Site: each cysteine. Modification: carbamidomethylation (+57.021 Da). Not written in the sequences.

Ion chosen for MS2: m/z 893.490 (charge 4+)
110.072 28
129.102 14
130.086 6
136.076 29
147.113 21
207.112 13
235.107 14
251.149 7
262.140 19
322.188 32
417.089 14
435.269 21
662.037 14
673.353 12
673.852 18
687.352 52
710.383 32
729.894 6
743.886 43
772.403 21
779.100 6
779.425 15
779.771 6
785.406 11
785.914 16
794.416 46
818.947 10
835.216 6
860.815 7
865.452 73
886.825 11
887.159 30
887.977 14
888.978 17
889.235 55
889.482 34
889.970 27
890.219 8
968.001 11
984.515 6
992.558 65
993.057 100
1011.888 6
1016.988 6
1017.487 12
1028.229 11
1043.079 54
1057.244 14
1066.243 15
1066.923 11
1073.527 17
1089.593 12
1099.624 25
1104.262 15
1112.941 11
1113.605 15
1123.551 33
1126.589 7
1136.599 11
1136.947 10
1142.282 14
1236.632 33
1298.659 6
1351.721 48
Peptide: YAAALYRQGELHLTPLHGILQLRPSFSYLDK
ID confidence: 0.90
Mods: none | Theoretical neutral mass: 3569.9147 Da | Matched intensity: 61% | Bond coverage: 12 of 30 | Order taken from the database: Y1-A2, A3-E10, P15-H17, G18-S25, F26-S27
Peak assignments: 110.07 = immonium H; 129.10 = y(1)-H2O; 130.09 = y(1)-NH3; 136.08 = immonium Y; 147.11 = y(1); 207.11 = a(2); 235.11 = b(2); 251.15 = internal LH; 262.14 = y(2); 662.04 = y(17)+++; 687.35 = b(12)++; 743.89 = b(13)++; 772.40 = y(6); 779.10 = y(20)+++; 785.41 = b(14)-H2O++; 785.91 = b(14)-NH3++; 794.42 = b(14)++; 818.95 = y(14)++; 888.98 = precursor-H2O++++; 889.24 = precursor-NH3++++; 889.48 = precursor-NH3++++ isotope; 968.00 = b(17)++; 992.56 = y(17)++; 993.06 = y(17)++ isotope; 1011.89 = b(27)+++; 1043.08 = y(18)++; 1066.24 = b(28)+++; 1099.62 = y(19)++; 1112.94 = y(29)+++; 1123.55 = b(10); 1142.28 = b(30)+++; 1236.63 = b(11)

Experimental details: Sample organism: Homo sapiens. The proteins underwent trypsin digestion. Fragmentation = HCD.